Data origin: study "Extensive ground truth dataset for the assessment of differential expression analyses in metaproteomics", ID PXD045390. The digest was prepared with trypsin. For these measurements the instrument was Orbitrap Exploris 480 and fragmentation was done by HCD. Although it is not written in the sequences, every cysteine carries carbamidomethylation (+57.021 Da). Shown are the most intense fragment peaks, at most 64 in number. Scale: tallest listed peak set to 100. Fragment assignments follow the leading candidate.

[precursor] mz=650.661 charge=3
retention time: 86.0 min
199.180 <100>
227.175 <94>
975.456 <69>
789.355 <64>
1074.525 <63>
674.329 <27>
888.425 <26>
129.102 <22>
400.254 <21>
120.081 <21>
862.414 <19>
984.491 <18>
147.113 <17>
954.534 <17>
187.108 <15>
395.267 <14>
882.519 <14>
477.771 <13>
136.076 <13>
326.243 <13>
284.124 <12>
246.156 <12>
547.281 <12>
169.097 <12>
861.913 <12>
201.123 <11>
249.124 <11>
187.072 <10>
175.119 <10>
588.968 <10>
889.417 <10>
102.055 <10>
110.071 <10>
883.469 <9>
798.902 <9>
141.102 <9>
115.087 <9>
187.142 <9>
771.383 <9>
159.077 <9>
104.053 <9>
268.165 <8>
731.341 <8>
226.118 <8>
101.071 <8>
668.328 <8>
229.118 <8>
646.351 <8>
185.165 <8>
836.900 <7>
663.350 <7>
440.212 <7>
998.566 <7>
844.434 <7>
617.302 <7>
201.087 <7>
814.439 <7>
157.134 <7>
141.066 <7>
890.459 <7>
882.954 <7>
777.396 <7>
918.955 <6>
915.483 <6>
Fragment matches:
y1 +R: 175.119
y5: 547.281
y6 +V: 646.351
y7 +M: 777.396
b5: 617.302
b6 +G: 674.329
b7 +G: 731.341
b8 +L: 844.434
b9 +A: 915.483
y8-NH3: 888.425
Imm-Q: 101.071
Imm-E: 102.055
Imm-M: 104.053
Best candidate: RISEMGGLAEQMVGESVR as its M+1 isotope 90%
PTMs: none
Formula: C79H137N25O28S2
Bonds covered: 9 of 17
Observed mass: 1948.961 Da (M+1 peak)
Order not shown by the fragments: R1-M5, E10-Q11, G14-V17